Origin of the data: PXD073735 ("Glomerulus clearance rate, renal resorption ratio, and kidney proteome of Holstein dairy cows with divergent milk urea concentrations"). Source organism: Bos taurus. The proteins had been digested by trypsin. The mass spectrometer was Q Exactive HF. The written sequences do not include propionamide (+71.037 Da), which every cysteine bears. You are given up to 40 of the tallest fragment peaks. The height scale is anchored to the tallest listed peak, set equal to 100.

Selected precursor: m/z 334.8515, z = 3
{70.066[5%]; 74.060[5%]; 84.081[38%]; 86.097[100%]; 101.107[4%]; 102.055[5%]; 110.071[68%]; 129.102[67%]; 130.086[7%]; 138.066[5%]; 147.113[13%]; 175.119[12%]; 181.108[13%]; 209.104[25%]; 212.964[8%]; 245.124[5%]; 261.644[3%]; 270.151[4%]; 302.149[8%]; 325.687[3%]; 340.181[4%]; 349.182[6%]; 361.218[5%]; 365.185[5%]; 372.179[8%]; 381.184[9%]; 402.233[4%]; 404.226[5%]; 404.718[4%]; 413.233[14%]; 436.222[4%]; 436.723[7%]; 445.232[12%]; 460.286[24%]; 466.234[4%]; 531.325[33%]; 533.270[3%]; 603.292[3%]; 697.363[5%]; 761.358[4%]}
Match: IKGTHTAM(ox)K [confident, 99%]
Formula: C42H75N13O13S; Theoretical neutral mass: 1001.5328 Da; Precursor error: -0.1 ppm; Bonds covered: 6 of 8; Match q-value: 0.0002; Measured neutral mass: 1001.533 Da; Residues whose order the peaks leave open: G3-T4, A7-M8
Marked peaks:
y(1) 2+: 74.060
imm(K-NH3): 84.081
imm(L/I): 86.097
imm(K): 101.107
imm(H): 110.071
y(1)-H2O: 129.102
y(1)-NH3: 130.086
y(1): 147.113
y(5)-CH4SO 2+: 270.151
y(5) 2+: 302.149
y(7)-CH4SO 2+: 349.182
y(3): 365.185
y(7)-H2O 2+: 372.179
y(7) 2+: 381.184
y(4)-CH4SO: 402.233
y(8)-CH4SO 2+: 413.233
y(8)-H2O 2+: 436.222
y(8)-NH3 2+: 436.723
y(8) 2+: 445.232
y(4): 466.234
y(5): 603.292
y(7)-CH4SO: 697.363
y(7): 761.358